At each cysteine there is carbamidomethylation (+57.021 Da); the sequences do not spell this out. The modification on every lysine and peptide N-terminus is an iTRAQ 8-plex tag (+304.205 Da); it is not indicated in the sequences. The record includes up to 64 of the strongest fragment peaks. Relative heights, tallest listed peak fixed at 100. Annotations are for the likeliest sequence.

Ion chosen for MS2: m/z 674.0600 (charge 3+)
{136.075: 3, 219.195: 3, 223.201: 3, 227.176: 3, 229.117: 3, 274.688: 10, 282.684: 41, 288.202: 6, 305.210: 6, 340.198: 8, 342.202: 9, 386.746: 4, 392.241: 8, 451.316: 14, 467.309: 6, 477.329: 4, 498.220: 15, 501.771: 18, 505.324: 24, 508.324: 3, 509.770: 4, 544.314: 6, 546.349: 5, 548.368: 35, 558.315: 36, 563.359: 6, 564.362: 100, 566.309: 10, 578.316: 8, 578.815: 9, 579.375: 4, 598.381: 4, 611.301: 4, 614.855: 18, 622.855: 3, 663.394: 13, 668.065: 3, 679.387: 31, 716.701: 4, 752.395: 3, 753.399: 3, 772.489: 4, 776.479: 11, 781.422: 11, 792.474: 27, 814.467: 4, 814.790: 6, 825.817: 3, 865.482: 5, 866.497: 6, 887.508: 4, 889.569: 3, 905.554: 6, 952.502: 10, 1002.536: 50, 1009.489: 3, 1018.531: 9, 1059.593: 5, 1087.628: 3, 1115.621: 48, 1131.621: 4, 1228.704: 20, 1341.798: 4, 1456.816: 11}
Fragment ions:
227.176	internal LL
229.117	internal LD
282.684	y2++
305.210	intact tag
340.198	y3++
342.202	internal DLL
392.241	b1+
451.316	y1+
477.329	a2+
498.220	internal PGLDD
505.324	b2+
546.349	y2-H2O+
564.362	y2+
611.301	internal PGLDDL
668.065	precursor-H2O+++
679.387	y3+
772.489	b5+
792.474	y4+
887.508	b6+
905.554	y5+
1002.536	b7+
1087.628	a8+
1115.621	b8+
1228.704	b9+
1341.798	b10+
1456.816	b11+
Rank 1: SLPGLDDLLLDP(ox)K
Confidence in the match: 0.90
Also possible: none found
Modified residues: oxidation on P12
Monoisotopic mass: 2019.1713 Da
Mass error: -6.5 ppm
Matched intensity: 60%
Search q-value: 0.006
Taxon: Phaeodactylum tricornutum
Observed mass: 2019.158 Da
Residues the ladder does not order: P3-L5

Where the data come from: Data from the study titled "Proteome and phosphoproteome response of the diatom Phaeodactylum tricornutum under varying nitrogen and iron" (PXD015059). Species: Phaeodactylum tricornutum. Recorded for this sample: material: cells. Digestion of the proteins employed trypsin. Mass spectrometer used: LTQ Orbitrap Velos.